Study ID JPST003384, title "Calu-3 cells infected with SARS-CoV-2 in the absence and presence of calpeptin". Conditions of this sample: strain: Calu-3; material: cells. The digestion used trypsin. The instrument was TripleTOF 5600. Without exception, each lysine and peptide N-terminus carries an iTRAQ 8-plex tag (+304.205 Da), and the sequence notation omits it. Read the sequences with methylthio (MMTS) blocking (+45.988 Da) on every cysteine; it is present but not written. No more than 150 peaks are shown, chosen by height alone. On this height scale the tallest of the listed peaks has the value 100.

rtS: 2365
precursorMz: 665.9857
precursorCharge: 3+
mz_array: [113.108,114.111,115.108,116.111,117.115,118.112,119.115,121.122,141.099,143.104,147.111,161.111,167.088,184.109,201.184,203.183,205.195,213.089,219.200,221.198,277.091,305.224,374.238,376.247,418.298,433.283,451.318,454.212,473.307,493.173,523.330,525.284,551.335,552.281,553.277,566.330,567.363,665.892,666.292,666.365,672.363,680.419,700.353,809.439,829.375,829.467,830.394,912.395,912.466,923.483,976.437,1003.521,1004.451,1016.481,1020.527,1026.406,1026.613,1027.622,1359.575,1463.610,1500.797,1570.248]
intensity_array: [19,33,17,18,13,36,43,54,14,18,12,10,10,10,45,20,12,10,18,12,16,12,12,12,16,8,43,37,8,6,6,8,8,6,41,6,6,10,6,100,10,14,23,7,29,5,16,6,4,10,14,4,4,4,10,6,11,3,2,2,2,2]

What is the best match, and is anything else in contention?
CVFEM(ox)PNENDK
Certainty: 99%

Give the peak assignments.
reporter at 113.108, reporter at 114.111, reporter at 115.108, reporter at 116.111, reporter at 117.115, reporter at 118.112, reporter at 119.115, reporter at 121.122, y1 at 451.318, b1 at 454.212, a2 at 525.284, b2 at 553.277, a3 at 672.363, b3 at 700.353, y4 at 809.439, b4 at 829.375, y5 at 923.483, b5 at 976.437, y6-NH3 at 1003.521, y6 at 1020.527

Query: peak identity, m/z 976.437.
Ion: b5. m/z: 976.437. Corresponds to the first 5 residues (CVFEM), charge 1+.

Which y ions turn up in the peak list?
y1, y4, y5 and y6.

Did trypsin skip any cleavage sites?
No site was missed.